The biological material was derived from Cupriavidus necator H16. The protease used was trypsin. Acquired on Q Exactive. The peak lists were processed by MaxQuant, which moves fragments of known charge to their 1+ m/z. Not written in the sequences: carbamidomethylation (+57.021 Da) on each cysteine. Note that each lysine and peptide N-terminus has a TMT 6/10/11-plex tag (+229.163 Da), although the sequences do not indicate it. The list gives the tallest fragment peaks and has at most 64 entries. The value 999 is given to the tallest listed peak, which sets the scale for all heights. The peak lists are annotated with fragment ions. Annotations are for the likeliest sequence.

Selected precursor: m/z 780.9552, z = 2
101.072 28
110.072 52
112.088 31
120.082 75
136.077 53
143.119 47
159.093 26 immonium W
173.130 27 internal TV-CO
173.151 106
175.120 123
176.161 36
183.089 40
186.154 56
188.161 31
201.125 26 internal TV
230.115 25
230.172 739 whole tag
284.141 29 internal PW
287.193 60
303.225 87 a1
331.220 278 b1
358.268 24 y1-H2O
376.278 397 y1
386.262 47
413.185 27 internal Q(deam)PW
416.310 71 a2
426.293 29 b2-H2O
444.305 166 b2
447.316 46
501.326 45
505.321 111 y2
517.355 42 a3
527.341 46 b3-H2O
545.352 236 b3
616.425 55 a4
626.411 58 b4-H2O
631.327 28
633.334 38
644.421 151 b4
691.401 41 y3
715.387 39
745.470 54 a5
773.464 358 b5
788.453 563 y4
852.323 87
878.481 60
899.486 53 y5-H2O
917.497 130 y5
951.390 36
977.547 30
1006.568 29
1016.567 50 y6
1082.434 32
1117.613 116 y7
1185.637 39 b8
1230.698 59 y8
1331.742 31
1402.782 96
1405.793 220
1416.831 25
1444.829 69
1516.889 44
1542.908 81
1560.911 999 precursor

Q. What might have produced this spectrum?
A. TITVQ(deam)PWEK, probability 99%

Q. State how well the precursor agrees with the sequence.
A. The deviation from the calculated m/z of 780.9555 is -0.4 ppm.

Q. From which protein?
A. Ribosome-recycling factor (frr, Q0KA19), residues 65 to 73.

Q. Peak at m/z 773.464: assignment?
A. m/z 773.464 is assigned as b5, that is, the first 5 residues (TITVQ), charge 1+.

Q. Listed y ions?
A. y1, y2, y3, y4, y5, y6, y7 and y8.